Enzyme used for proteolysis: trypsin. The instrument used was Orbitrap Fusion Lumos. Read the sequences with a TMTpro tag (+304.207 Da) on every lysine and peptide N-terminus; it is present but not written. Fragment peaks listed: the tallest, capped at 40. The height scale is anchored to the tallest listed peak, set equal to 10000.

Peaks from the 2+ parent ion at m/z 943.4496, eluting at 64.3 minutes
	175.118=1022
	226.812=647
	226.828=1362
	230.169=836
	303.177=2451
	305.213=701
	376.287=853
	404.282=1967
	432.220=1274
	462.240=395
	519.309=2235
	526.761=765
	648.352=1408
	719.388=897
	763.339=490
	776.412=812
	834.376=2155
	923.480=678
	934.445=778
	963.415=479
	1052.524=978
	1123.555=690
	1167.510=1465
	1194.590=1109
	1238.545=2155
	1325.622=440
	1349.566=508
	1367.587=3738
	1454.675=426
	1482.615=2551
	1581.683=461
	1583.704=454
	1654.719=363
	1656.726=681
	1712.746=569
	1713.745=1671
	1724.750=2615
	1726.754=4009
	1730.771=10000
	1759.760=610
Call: VDEAGFEAAMEEQR (99%)
Chemical formula: C73[13C]7H125N19[15N]2O29S | Mass error: -0.1 ppm | Matched intensity: 56% | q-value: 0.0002 | Measured neutral mass: 1884.885 Da | Stretches of unproven order: none
Fragment matches: 175.12: y1, 303.18: y2, 432.22: y3, 763.34: y6, 834.38: y7, 963.42: y8, 1167.51: y10, 1238.55: y11, 1367.59: y12, 1482.62: y13, 404.28: b1, 519.31: b2, 648.35: b3, 719.39: b4, 776.41: b5, 923.48: b6, 1052.52: b7, 1123.56: b8, 1194.59: b9, 1325.62: b10, 1454.68: b11, 1349.57: y12-H2O, 376.29: a1, 934.45: precursor-H2O(2+), 305.21: tag ion